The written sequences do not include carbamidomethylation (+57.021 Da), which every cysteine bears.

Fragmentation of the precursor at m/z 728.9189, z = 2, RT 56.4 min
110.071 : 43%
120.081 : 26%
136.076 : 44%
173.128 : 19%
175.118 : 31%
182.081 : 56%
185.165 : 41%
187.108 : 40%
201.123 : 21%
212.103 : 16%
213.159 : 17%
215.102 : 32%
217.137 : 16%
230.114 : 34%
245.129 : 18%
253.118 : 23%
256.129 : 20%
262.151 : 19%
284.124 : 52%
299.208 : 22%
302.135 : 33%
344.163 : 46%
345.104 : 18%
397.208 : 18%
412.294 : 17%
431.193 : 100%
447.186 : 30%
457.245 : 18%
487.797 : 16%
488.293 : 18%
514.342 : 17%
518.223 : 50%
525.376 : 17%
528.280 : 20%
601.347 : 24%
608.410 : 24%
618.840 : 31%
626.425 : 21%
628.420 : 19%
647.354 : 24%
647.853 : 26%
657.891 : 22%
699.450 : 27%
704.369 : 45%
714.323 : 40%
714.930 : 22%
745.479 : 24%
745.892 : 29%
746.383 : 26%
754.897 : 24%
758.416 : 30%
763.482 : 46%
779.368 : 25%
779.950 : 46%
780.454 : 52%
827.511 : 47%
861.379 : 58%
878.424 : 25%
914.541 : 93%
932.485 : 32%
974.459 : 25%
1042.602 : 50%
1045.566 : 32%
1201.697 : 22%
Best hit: DVSLQSGAAVLAGLR (strong, 90%)
Molecular formula: C62H109N19O21 | Calculated mass: 1455.8045 Da | Bond coverage: 8 of 14 | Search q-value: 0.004 | Precursor neutral mass: 1455.823 Da | Residues whose order the peaks leave open: D1-V2, G7-A8, V10-L14
What each peak is: 914.541 y10 | 284.124 b3-H2O | 1042.602 y11 | 827.511 y9 | 187.108 a2 | 302.135 b3 | 215.102 b2 | 175.118 y1 | 699.450 y7 | 628.420 y6 | 397.208 b4-H2O

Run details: The sample was digested using trypsin. Spectra from Q Exactive, fragmentation method HCD.